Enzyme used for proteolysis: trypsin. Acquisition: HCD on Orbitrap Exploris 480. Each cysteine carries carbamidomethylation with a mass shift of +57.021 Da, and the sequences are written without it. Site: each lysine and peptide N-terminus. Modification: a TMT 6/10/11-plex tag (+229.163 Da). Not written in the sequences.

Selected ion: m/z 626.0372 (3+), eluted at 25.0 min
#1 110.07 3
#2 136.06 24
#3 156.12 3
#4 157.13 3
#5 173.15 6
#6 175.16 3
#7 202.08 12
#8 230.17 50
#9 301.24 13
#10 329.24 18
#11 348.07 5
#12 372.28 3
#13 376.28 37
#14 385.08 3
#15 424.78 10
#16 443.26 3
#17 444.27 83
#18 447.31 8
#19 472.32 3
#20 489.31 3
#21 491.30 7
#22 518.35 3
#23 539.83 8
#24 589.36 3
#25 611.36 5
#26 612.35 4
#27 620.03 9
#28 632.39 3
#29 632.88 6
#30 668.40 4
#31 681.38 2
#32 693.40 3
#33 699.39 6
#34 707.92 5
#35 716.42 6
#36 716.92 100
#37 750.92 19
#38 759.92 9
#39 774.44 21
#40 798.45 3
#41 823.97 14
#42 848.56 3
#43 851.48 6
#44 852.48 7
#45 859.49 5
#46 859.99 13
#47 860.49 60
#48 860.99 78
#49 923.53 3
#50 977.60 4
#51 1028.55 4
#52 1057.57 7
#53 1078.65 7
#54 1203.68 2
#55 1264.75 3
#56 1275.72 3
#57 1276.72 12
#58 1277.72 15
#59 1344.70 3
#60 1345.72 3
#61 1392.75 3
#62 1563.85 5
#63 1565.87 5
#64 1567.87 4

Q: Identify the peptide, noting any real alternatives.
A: VDPASVTEKDK (confident)

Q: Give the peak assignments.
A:
  230.17 cleaved tag
  301.24 a1
  329.24 b1
  376.28 y1
  424.78 y3++
  444.27 b2
  489.31 y4++
  491.30 y2
  539.83 y5++
  589.36 y6++
  612.35 b4
  620.03 prec-H2O+++
  632.88 y7++
  668.40 y8++
  681.38 b5-H2O
  693.40 b9++
  699.39 b5
  707.92 y9-H2O++
  716.92 y9++
  750.92 b10++
  774.44 y10++
  798.45 b6
  848.56 y3
  977.60 y4
  1028.55 b8
  1078.65 y5
  1264.75 y7

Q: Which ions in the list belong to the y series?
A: y1, y2, y3, y4, y5, y6, y7, y8, y9 and y10.

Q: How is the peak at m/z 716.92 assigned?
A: m/z 716.92: y9++, the last 9 residues (PASVTEKDK), charge 2+.

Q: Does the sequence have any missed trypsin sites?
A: The chain stayed uncut after K9, which makes 1.